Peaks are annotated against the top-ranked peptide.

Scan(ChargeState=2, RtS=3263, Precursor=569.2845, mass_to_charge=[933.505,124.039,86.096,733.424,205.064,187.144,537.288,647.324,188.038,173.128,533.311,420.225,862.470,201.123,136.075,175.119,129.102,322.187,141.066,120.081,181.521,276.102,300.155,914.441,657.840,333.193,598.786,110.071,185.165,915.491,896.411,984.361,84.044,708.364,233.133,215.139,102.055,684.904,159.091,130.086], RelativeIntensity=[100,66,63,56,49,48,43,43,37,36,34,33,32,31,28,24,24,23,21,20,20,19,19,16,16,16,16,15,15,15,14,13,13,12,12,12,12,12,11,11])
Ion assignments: 333.19 y2 | 420.23 y3 | 533.31 y4 | 733.42 y6 | 862.47 y7 | 933.51 y8 | 205.06 b2 | 276.10 b3 | 129.10 y1-H2O | 130.09 y1-NH3 | 915.49 y8-H2O | 141.07 b2-CH4SO | 537.29 prec-CH4SO²⁺ | 84.04 immonium E-H2O | 86.10 immonium L/I | 102.06 immonium E | 159.09 immonium W
Suggested sequence: GM[Oxidation]AETVLSWK
P(correct): 0.99
Not ruled out: n/a
PTMs: oxidation on M2
Monoisotopic mass: 1136.5536 Da
Precursor error: +0.7 ppm
Explained intensity: 50%
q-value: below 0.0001
From protein: ATPase, AAA family protein (TGME49_234420, A0A125YNK2)
Measured neutral mass: 1136.554 Da

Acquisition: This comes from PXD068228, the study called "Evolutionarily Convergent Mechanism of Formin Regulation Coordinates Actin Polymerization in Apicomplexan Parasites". Taxon: Toxoplasma gondii ME49. Conditions of this sample: strain: ME49; extract: in-gel tryptic digest. Enzyme: trypsin. MS instrument: Orbitrap Eclipse.